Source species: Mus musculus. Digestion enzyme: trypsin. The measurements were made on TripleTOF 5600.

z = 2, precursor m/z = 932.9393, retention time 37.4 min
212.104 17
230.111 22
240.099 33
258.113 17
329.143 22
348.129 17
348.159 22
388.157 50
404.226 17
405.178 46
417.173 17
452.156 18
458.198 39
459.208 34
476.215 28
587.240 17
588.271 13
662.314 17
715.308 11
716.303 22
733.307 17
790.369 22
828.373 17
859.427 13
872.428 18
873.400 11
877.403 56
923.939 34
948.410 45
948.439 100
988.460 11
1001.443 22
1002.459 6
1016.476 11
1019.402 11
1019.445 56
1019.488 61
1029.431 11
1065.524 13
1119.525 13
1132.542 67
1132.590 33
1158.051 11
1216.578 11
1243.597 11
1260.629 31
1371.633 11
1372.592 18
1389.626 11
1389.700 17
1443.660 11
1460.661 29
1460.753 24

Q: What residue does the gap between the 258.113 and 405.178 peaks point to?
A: The gap equals 147.065 and corresponds to phenylalanine (F), which has a residue mass of 147.068.

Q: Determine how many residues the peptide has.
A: 16 residues long.

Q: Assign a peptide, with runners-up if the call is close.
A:
- QEFAEQLAASQEETQR (high, 99%)

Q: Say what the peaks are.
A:
- 230.111: a2
- 240.099: b2-H2O
- 258.113: b2
- 348.159: internal EFA
- 388.157: b3-NH3
- 404.226: y3
- 405.178: b3
- 458.198: b4-H2O
- 476.215: b4
- 587.240: b5-H2O
- 662.314: y5
- 715.308: b6-H2O
- 716.303: b6-NH3
- 733.307: b6
- 790.369: y6
- 828.373: b7-H2O
- 877.403: y7
- 923.939: p-H2O++
- 948.439: y8
- 988.460: b9
- 1002.459: y9-NH3
- 1019.488: y9
- 1132.542: y10
- 1243.597: y11-NH3
- 1260.629: y11
- 1371.633: y12-H2O
- 1443.660: b13-H2O

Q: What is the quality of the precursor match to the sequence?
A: m/z calculated: 932.9372. Resulting error: +2.2 ppm.

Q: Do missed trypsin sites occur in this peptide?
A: The peptide contains none.

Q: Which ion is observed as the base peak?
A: Assignment for m/z 948.439: y8, i.e. the last 8 residues (ASQEETQR), charge 1+.

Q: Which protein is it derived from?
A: Centrosomal protein of 131 kDa (Cep131, Q62036), residues 979 to 994.